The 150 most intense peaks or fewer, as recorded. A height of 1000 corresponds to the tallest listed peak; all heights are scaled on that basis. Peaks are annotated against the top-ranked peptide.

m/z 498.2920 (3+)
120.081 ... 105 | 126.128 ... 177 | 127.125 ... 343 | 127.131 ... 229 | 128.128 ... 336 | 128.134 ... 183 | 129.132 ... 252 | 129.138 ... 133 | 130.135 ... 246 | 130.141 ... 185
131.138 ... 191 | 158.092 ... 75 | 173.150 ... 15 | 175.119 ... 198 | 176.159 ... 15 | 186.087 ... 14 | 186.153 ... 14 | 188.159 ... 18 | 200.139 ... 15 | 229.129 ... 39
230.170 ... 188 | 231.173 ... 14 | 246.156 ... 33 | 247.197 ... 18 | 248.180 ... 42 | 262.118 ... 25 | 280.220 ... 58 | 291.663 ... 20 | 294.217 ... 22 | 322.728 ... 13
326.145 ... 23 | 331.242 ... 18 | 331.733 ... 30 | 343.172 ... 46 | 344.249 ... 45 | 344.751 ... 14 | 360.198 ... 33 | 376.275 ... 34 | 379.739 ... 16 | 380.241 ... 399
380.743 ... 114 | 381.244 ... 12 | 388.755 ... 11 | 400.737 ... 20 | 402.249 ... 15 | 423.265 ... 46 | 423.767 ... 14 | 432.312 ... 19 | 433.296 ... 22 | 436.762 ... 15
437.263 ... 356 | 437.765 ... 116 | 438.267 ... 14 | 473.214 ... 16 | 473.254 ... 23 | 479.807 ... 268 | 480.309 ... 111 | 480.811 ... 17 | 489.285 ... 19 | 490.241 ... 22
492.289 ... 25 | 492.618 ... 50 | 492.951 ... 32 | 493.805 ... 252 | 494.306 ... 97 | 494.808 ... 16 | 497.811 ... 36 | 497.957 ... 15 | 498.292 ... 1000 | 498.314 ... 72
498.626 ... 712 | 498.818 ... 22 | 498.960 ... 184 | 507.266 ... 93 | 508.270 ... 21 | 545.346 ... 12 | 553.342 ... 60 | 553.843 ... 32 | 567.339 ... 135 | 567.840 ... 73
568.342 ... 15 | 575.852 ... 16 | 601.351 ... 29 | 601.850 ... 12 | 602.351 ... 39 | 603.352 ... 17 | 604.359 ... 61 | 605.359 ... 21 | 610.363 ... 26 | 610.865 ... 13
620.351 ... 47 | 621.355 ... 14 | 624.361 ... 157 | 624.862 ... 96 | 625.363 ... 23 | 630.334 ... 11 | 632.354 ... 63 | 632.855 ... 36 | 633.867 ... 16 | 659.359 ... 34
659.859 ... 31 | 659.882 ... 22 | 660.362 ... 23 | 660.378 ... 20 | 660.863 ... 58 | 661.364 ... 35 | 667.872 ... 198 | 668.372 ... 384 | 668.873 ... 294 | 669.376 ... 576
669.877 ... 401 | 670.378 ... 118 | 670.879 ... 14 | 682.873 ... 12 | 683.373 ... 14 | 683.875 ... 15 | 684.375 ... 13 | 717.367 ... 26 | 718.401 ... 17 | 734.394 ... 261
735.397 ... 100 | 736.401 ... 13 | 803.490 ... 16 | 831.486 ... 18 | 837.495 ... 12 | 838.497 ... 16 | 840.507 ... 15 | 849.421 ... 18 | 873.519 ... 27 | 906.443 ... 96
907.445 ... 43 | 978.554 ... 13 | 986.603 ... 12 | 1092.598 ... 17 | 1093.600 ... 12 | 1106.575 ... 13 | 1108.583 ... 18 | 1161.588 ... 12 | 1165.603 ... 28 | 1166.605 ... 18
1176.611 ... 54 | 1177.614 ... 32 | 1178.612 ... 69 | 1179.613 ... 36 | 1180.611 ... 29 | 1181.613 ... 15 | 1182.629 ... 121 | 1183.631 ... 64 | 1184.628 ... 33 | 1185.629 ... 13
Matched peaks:
| m/z | ion |
|---|---|
| 175.119 | y(1) |
| 246.156 | y(2) |
| 360.198 | y(3) |
| 507.266 | y(4) |
| 620.351 | y(5) |
| 734.394 | y(6) |
| 849.421 | y(7) |
| 906.443 | y(8) |
| 294.217 | b(1)^2 |
| 322.728 | b(2)^2 |
| 380.241 | b(3)^2 |
| 873.519 | b(4) |
| 437.263 | b(4)^2 |
| 986.603 | b(5) |
| 493.805 | b(5)^2 |
| 567.339 | b(6)^2 |
| 624.361 | b(7)^2 |
| 659.882 | b(8)^2 |
| 158.092 | y(1)-NH3 |
| 229.129 | y(2)-NH3 |
| 343.172 | y(3)-NH3 |
| 490.241 | y(4)-NH3 |
| 717.367 | y(6)-NH3 |
| 492.289 | precursor-H2O^3 |
| 492.618 | precursor-NH3^3 |
| 498.292 | precursor^3 |
| 186.087 | int NA |
| 262.118 | int FN |
| 120.081 | imm F |
| 230.170 | intact tag |
| 126.128 | reporter ion |
| 127.125 | reporter ion |
| 127.131 | reporter ion |
| 128.128 | reporter ion |
| 128.134 | reporter ion |
| 129.132 | reporter ion |
| 129.138 | reporter ion |
| 130.135 | reporter ion |
| 130.141 | reporter ion |
| 131.138 | reporter ion |
| 231.173 | intact tag iso1 |
| 380.743 | b(3)^2 iso1 |
| 381.244 | b(3)^2 iso2 |
| 437.765 | b(4)^2 iso1 |
| 438.267 | b(4)^2 iso2 |
| 492.951 | precursor-NH3^3 iso1 |
| 494.306 | b(5)^2 iso1 |
| 494.808 | b(5)^2 iso2 |
| 498.626 | precursor^3 iso1 |
| 498.960 | precursor^3 iso2 |
| 508.270 | y(4) iso1 |
| 567.840 | b(6)^2 iso1 |
| 568.342 | b(6)^2 iso2 |
| 621.355 | y(5) iso1 |
| 624.862 | b(7)^2 iso1 |
| 625.363 | b(7)^2 iso2 |
| 660.378 | b(8)^2 iso1 |
| 735.397 | y(6) iso1 |
| 736.401 | y(6) iso2 |
| 907.445 | y(8) iso1 |
Match: (tmt)-K(tmt)GDNIFNAR
Match probability: 0.99
Competing matches: none
Backbone bonds with an ion: 8 of 8
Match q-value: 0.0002
Protein: Elongation factor G, mitochondrial (mEFG1, Q9VM33)
Location: 374-382
Taxon: Drosophila melanogaster
Measured neutral mass: 1491.854 Da

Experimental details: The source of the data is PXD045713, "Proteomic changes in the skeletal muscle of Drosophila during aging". Sample origin: Drosophila melanogaster. Sample details: run type: fraction series; strain: w1118; material: thorax (skeletal muscle), male; mixed conditions: age 1 week and 8 weeks; fraction: 1. Digestion of the proteins employed trypsin. For these measurements the instrument was Orbitrap Fusion and fragmentation was done by HCD.